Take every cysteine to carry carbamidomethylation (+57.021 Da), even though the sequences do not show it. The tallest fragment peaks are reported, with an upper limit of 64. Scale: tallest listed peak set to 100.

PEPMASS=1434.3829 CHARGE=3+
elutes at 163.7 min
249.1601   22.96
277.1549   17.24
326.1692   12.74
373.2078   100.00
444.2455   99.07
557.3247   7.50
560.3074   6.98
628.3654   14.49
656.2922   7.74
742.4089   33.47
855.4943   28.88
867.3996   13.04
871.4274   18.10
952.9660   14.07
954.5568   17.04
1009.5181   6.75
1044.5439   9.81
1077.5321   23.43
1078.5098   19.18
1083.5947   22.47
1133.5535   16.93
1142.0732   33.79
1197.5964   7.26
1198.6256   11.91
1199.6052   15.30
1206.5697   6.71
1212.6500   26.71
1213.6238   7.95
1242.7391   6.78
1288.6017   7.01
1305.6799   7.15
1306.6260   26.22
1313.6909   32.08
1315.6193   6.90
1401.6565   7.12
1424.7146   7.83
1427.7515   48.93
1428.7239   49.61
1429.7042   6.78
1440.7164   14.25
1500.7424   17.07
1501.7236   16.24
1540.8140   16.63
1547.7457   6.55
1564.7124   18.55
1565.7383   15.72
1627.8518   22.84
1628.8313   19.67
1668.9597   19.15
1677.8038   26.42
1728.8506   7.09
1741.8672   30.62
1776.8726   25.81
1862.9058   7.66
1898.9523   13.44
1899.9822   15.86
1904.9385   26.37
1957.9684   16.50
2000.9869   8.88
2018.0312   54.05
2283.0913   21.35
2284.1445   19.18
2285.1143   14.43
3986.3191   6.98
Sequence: YITSLNEDSTVHGFLVQLPLDSENSINTEEVINAIAPEK selected as M+1
ID confidence: good, 90%
Mods: none
Organism: Homo sapiens
Measured neutral mass: 4300.127 Da (M+1 peak)
Peak annotations: [(373.21, "y3"), (444.25, "y4"), (557.32, "y5"), (628.37, "y6"), (742.41, "y7"), (855.49, "y8"), (954.56, "y9"), (1083.59, "y10"), (1212.65, "y11"), (1313.69, "y12"), (1427.75, "y13"), (1540.81, "y14"), (1627.85, "y15"), (1741.87, "y16"), (1957.97, "y18"), (2283.09, "y21"), (1142.07, "y21++"), (1198.63, "y22++"), (277.15, "b2"), (1564.71, "b14"), (1677.80, "b15"), (1776.87, "b16"), (1904.94, "b17"), (952.97, "b17++"), (2018.03, "b18"), (1009.52, "b18++"), (1133.55, "y21-NH3++"), (560.31, "b5-H2O"), (1206.57, "b11-NH3"), (2000.99, "b18-NH3"), (1428.72, "b26-NH3++"), (249.16, "a2"), (326.17, "int. PLD"), (656.29, "int. PLDSEN")]

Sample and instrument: Organism: Homo sapiens. A methods benchmark asking whether a fast online 2D SCX-RP UHPLC-MS/MS workflow can match or beat long-gradient 1D RP UHPLC-MS/MS for proteome coverage, given total analysis time and sample amount. A human cell lysate digest was analysed by 1D runs with gradients from 45 to 600 min in triplicate, and by 2D runs with short or long gradients over SCX salt-step fractions. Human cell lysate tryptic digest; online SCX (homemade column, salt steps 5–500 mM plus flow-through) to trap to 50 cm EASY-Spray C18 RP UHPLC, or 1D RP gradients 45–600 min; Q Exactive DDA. Conditions of this sample: run type: fraction series; material: cell lysate tryptic digest; method: 2D SCX-RP UHPLC-MS/MS, long gradients; fraction: SCX 50 mM salt step. Protease for the digest: trypsin. Fragmentation: HCD.